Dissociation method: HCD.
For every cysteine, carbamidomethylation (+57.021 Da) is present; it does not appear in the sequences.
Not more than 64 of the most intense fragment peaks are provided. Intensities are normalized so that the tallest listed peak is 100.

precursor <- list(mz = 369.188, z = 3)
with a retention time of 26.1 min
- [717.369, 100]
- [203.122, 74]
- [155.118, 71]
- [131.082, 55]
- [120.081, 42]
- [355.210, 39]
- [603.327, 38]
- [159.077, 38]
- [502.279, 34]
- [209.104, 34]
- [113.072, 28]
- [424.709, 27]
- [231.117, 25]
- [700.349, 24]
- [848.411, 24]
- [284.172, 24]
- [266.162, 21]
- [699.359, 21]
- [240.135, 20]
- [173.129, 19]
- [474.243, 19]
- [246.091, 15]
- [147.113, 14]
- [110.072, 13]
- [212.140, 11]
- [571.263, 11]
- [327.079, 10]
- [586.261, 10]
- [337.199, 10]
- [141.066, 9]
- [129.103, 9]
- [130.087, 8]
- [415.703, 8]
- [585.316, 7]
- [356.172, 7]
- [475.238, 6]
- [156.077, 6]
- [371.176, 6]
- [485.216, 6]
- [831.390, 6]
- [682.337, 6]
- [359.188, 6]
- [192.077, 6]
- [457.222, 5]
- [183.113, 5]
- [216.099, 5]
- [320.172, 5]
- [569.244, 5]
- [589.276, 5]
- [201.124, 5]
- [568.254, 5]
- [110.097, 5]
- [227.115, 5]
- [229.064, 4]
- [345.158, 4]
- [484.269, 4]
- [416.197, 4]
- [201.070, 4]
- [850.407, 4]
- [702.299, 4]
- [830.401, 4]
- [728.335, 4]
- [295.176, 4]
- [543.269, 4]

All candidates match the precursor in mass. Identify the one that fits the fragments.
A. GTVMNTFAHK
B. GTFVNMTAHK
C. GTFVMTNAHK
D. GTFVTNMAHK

GTVMNTFAHK, listed as A. Compare the matched b and y ions: 11 for A, 5 for B, 5 for C and 5 for D.

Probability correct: 99%
Fragment ions:
mz,ion
110.072,immonium H
120.081,immonium F
129.103,y1-H2O
130.087,y1-NH3
131.082,a2
141.066,b2-H2O
147.113,y1
159.077,b2
173.129,internal-TV-CO
183.113,internal-TV-H2O
201.124,internal-TV
203.122,internal-VM-CO
209.104,internal-AH
216.099,internal-NT
231.117,internal-VM
240.135,b3-H2O
246.091,internal-MN
266.162,y2-H2O
284.172,y2
337.199,y3-H2O
345.158,internal-VMN
355.210,y3
356.172,internal-FAH
359.188,y6 2+
371.176,b4-H2O
415.703,y7-H2O 2+
416.197,y7-NH3 2+
424.709,y7 2+
457.222,internal-TFAH
474.243,y8 2+
484.269,y4-H2O
485.216,b5-H2O
502.279,y4
585.316,y5-H2O
586.261,b6-H2O
603.327,y5
699.359,y6-H2O
700.349,y6-NH3
717.369,y6
830.401,y7-H2O
831.390,y7-NH3
848.411,y7